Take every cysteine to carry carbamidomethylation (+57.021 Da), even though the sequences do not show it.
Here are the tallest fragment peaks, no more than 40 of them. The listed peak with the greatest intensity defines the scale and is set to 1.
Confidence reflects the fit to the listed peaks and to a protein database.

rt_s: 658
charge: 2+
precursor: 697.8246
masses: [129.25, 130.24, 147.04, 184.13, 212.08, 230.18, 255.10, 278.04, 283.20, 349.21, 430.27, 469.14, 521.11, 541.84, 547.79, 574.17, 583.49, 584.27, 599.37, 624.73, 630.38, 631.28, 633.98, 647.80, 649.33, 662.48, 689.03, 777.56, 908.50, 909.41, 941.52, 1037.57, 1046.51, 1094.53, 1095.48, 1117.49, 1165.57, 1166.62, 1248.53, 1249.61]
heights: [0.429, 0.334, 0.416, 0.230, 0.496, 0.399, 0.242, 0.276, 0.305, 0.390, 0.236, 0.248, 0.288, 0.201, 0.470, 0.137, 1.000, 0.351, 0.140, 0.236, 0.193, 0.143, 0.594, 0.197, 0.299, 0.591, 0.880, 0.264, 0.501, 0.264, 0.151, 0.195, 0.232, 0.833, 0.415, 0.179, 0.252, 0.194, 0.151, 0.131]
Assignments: 147.04 (y1) | 278.04 (y2) | 349.21 (y3) | 521.11 (y5) | 649.33 (y6) | 777.56 (y7) | 908.50 (y8) | 1037.57 (y9) | 1094.53 (y10) | 547.79 (y10 2+) | 1165.57 (y11) | 583.49 (y11 2+) | 633.98 (y12 2+) | 662.48 (y13 2+) | 230.18 (b3) | 1046.51 (b11) | 1117.49 (b12) | 1248.53 (b13) | 212.08 (b3-H2O) | 283.20 (b4-H2O) | 469.14 (b6-H2O) | 129.25 (b2 or y1-H2O) | 624.73 (b13 2+ or y12-H2O 2+) | 689.03 (prec-H2O 2+) | 909.41 (y8 isotope) | 1095.48 (y10 isotope) | 1166.62 (y11 isotope)
Rank 1: AGTAGEMQKGDAMK
Reliability: confident, 99%
Intensity explained: 80%
Backbone bonds with an ion: 12 of 13
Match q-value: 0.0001
Source protein: Lipoprotein (KEC54_19145, A0AAX3WDE1)
Protein positions: 43-56
Order not fixed by the main ion series: G10-D11

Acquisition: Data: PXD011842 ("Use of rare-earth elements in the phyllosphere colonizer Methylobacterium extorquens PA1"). Sample organism: Methylorubrum extorquens PA1. Sample details: strain: PA1; material: bacterial cells. Digest: trypsin. Instrument and fragmentation method: Orbitrap Fusion, HCD. The fragment scans are low resolution (about ±0.5 m/z).